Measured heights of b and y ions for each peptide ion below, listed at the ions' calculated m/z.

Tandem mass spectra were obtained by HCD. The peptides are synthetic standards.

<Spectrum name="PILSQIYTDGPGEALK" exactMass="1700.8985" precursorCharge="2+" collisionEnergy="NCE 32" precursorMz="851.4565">
<masses>147.113 211.144 260.197 324.228 331.234 411.260 460.277 539.319 614.351 652.403 671.372 786.399 815.466 887.447 1031.541 1050.510 1088.562 1163.594 1291.653 1378.685 1491.769</masses>
<heights>0.13 1.00 0.09 0.37 0.14 0.14 0.03 0.28 0.19 0.16 0.75 0.21 0.02 0.36 0.04 0.66 0.03 0.34 0.12 0.36 0.27</heights>
<ion>"y(1)" "b(2)" "y(2)" "b(3)" "y(3)" "b(4)" "y(4)" "b(5)" "y(6)" "b(6)" "y(7)" "y(8)" "b(7)" "y(9)" "b(9)" "y(10)" "b(10)" "y(11)" "y(12)" "y(13)" "y(14)"</ion>
</Spectrum>

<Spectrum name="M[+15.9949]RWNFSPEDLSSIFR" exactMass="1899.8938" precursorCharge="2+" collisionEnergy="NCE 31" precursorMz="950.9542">
<masses>175.119 304.144 322.187 609.336 646.790 722.420 751.334 837.446 877.436 1063.542 1150.574 1179.489 1297.642 1411.685 1597.765</masses>
<heights>0.35 0.08 0.04 0.03 0.03 1.00 0.04 0.14 0.13 0.31 0.19 0.27 0.13 0.09 0.13</heights>
<ion>"y(1)" "b(2)" "y(2)" "y(5)" "b(10)++" "y(6)" "b(5)" "y(7)" "y(14)++" "y(9)" "y(10)" "b(9)" "y(11)" "y(12)" "y(13)"</ion>
</Spectrum>

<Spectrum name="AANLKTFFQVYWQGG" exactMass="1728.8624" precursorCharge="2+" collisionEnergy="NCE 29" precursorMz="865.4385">
<masses>133.061 143.081 257.124 261.119 370.208 447.199 498.303 511.277 560.811 599.351 610.262 642.343 735.382 746.420 799.412 827.922 893.488 1021.547 1120.615 1283.678 1469.758</masses>
<heights>0.04 0.08 0.43 0.83 0.33 0.52 0.17 0.61 0.44 0.20 0.27 0.14 0.37 0.15 0.14 0.15 0.26 0.56 0.99 1.00 0.23</heights>
<ion>"y(2)" "b(2)" "b(3)" "y(3)" "b(4)" "y(4)" "b(5)" "b(9)++" "b(10)++" "b(6)" "y(5)" "b(11)++" "b(12)++" "b(7)" "b(13)++" "b(14)++" "b(8)" "b(9)" "b(10)" "b(11)" "b(12)"</ion>
</Spectrum>

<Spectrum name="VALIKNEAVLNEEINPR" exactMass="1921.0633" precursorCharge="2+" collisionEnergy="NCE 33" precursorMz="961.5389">
<masses>171.113 175.119 272.172 284.197 386.215 397.281 499.299 525.376 542.293 628.341 639.419 757.384 763.402 768.461 819.944 839.499 871.427 876.486 912.005 938.567 984.511 1083.579 1154.616 1283.659 1397.702 1525.797 1638.881</masses>
<heights>0.49 0.07 0.23 1.00 0.11 0.07 0.17 0.02 0.09 0.15 0.07 0.11 0.14 0.07 0.04 0.04 0.29 0.03 0.01 0.02 0.55 0.36 0.50 0.37 0.88 0.48 0.09</heights>
<ion>"b(2)" "y(1)" "y(2)" "b(3)" "y(3)" "b(4)" "y(4)" "b(5)" "y(9)++" "y(5)" "b(6)" "y(6)" "y(13)++" "b(7)" "y(14)++" "b(8)" "y(7)" "y(15)++" "y(16)++" "b(9)" "y(8)" "y(9)" "y(10)" "y(11)" "y(12)" "y(13)" "y(14)"</ion>
</Spectrum>

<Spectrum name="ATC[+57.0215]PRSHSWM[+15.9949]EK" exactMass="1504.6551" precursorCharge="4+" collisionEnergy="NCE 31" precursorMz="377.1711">
<masses>147.113 173.092 276.155 391.854 423.191 445.197 587.277 609.270 667.292 696.302</masses>
<heights>0.29 0.06 0.10 0.07 0.24 0.16 1.00 0.13 0.16 0.23</heights>
<ion>"y(1)" "b(2)" "y(2)" "y(9)+++" "y(3)" "y(10)+++" "y(9)++" "y(4)" "y(10)++" "y(5)"</ion>
</Spectrum>

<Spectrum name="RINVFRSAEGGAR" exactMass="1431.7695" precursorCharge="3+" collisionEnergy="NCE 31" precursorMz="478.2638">
<masses>175.119 180.603 246.156 270.192 280.643 303.178 324.159 360.199 384.235 393.740 402.210 437.256 483.304 489.242 525.278 537.296 560.279 565.807 582.299 594.318 629.836 638.841 647.311</masses>
<heights>0.58 0.01 0.02 0.02 0.01 0.06 0.02 0.78 0.21 0.50 0.04 0.11 0.57 0.48 0.12 0.46 0.29 0.15 0.60 0.56 0.67 1.00 0.60</heights>
<ion>"y(1)" "y(4)++" "y(2)" "b(2)" "y(6)++" "y(3)" "y(7)++" "y(4)" "b(3)" "b(6)++" "y(8)++" "b(7)++" "b(4)" "y(5)" "y(10)++" "b(9)++" "y(6)" "b(10)++" "y(11)++" "b(11)++" "b(12)++" "y(12)++" "y(7)"</ion>
</Spectrum>